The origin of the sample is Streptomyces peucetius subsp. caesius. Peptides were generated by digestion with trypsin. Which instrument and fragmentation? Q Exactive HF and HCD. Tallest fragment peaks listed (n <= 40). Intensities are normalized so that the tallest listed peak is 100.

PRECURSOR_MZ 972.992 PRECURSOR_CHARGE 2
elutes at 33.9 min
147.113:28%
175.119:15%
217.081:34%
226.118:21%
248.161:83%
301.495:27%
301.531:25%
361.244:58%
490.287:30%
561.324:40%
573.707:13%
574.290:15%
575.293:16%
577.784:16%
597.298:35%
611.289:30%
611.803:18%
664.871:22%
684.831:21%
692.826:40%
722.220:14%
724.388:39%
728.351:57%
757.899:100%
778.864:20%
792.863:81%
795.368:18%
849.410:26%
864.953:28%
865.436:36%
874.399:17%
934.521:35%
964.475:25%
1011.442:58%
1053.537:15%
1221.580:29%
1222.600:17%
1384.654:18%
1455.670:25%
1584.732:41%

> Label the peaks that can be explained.
147.113: y1 +K, 248.161: y2 +T, 361.244: y3 +L, 490.287: y4 +E, 561.324: y5 +A, 724.388: y6 +Y, 934.521: y8 +PL, 664.871: y11^2 +TRH, 757.899: y13^2 +GE, 864.953: y15^2 +VN(+0.98), 217.081: b2 +TD, 874.399: b8, 1011.442: b9 +H, 1221.580: b11 +PL, 611.289: b11^2, 1384.654: b12 +Y, 692.826: b12^2, 1455.670: b13 +A, 728.351: b13^2, 1584.732: b14 +E, 792.863: b14^2, 849.410: b15^2 +L, 964.475: precursor-NH3^2, 574.290: int PLYAE

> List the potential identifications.
1. TDVN(+0.98)GETRHPLYAELTK [0.95]

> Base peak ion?
Identity of m/z 757.899: y13^2 - the last 13 residues (GETRHPLYAELTK), charge 2+.

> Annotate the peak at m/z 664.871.
m/z 664.871 represents y11^2, namely the last 11 residues (TRHPLYAELTK), charge 2+.

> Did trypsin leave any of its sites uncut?
1 found, after R8.

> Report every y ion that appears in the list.
y1, y2, y3, y4, y5, y6, y8, y11, y13 and y15.